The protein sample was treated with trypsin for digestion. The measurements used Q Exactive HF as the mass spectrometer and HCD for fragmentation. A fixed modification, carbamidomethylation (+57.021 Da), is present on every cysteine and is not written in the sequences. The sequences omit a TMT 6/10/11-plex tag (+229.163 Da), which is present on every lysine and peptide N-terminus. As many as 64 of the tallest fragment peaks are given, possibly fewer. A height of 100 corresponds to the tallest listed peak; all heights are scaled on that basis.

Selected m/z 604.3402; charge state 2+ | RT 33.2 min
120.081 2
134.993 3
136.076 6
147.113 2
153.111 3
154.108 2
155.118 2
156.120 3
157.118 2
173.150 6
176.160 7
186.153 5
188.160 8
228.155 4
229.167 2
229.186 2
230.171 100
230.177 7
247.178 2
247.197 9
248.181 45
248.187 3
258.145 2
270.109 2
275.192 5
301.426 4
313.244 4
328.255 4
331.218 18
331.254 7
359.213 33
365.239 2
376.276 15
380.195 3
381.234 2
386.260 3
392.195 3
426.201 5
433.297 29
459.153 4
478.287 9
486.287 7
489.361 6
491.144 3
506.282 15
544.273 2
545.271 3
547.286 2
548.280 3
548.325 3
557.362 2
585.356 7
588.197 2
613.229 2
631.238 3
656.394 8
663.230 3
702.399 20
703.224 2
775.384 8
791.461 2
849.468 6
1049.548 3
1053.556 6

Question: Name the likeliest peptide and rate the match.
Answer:
- EFPGDGK, probability 0.98

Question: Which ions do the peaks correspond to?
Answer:
y1 +K 376.276
y2 +G 433.297
y3 +D 548.325
y5 +PG 702.399
y6 +F 849.468
b1 +E 359.213
b2 +F 506.282
b5 +PGD 775.384
a1 331.218
a2 478.287
int(PGD) 270.109
imm. F 120.081
intact tag 230.171

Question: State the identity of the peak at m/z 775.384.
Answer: Ion b5 is the peak at m/z 775.384: the first 5 residues (EFPGD), charge 1+.